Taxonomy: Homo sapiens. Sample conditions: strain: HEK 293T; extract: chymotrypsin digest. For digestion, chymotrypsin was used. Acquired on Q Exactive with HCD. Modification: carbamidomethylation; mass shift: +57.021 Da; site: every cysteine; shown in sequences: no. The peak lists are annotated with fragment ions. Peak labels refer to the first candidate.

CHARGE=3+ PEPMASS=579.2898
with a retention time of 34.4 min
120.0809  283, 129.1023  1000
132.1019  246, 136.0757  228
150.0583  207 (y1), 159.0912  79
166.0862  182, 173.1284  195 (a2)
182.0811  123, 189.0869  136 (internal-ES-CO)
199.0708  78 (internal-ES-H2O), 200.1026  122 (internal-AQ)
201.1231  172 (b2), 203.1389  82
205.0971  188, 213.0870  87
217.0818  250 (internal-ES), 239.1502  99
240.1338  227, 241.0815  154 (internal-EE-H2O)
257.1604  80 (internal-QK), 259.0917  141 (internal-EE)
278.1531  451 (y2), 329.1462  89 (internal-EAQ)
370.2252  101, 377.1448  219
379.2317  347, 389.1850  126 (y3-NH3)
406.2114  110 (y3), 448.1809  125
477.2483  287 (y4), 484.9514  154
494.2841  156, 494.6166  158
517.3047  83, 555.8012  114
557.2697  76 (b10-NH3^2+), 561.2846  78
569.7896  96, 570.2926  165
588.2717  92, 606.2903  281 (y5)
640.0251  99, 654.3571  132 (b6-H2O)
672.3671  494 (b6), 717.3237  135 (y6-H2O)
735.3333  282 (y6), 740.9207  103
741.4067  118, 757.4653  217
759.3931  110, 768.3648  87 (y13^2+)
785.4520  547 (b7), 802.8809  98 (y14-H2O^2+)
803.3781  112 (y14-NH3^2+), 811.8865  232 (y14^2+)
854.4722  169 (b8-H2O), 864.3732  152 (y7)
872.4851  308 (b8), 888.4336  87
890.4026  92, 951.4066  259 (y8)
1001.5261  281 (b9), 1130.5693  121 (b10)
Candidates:
1) LSVRESLSEEEAQKM (prob. 0.99)
Modified residues: none | Elemental formula: C71H122N20O28S | Calculated mass: 1734.8458 Da | Error: +1.0 ppm | Protein: Serrate RNA effector molecule homolog (SRRT, Q9BXP5) | Protein's organism: Homo sapiens | Specificity: one end was not made by the enzyme | Residues whose order the peaks leave open: V3-S6